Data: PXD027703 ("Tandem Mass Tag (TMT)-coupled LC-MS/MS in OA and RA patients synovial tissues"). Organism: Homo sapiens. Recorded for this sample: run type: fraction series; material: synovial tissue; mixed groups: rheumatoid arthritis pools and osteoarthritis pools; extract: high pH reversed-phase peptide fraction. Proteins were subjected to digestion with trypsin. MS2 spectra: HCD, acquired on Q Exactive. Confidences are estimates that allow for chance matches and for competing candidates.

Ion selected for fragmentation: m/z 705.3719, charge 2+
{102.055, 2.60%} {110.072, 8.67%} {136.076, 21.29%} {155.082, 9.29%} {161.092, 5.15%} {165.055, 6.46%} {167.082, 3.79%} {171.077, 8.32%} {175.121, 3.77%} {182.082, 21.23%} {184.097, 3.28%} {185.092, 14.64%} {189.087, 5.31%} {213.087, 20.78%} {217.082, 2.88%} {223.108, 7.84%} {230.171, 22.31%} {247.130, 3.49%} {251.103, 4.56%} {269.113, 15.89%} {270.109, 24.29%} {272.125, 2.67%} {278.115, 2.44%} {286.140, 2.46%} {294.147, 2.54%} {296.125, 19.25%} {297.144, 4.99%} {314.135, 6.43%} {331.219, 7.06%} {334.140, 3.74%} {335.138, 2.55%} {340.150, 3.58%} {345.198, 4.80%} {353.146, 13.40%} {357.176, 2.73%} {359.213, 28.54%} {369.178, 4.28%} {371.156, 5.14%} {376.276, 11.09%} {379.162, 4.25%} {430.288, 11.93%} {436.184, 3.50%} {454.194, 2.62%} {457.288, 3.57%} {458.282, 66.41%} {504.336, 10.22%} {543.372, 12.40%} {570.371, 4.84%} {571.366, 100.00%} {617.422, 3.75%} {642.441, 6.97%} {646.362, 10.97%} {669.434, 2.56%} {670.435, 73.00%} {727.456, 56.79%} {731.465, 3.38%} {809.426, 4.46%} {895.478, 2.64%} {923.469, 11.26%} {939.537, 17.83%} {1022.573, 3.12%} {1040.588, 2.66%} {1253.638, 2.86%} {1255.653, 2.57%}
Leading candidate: [TMT6plex]-EVIVGPDTTSY (0.99)
Modifications: a TMT 6/10/11-plex tag on the N-terminus; Theoretical neutral mass: 1408.7289 Da; Precursor mass error: +0.3 ppm; Explained intensity: 78%; Cleavages seen: 9 of 10; Organism: Homo sapiens; Measured neutral mass: 1408.729 Da; Residues the ladder does not order: P6-D7
Fragment matches: 571.366: b(3) | 670.435: b(4) | 458.282: b(2) | 727.456: b(5) | 359.213: b(1) | 270.109: internal GPD | 230.171: cleaved tag | 136.076: Y immonium | 182.082: y(1) | 213.087: internal PD | 296.125: internal PDT-H2O | 939.537: b(7) | 269.113: y(2) | 185.092: internal PD-CO | 543.372: a(3) | 430.288: a(2) | 155.082: internal GP | 171.077: internal TS-H2O | 331.219: a(1) | 642.441: a(4) | 314.135: internal PDT | 189.087: internal TS | 161.092: internal TS-CO | 371.156: internal GPDT | 251.103: y(2)-H2O | 369.178: internal VGPD | 1022.573: b(8)-H2O | 217.082: internal DT | 1040.588: b(8) | 102.055: E immonium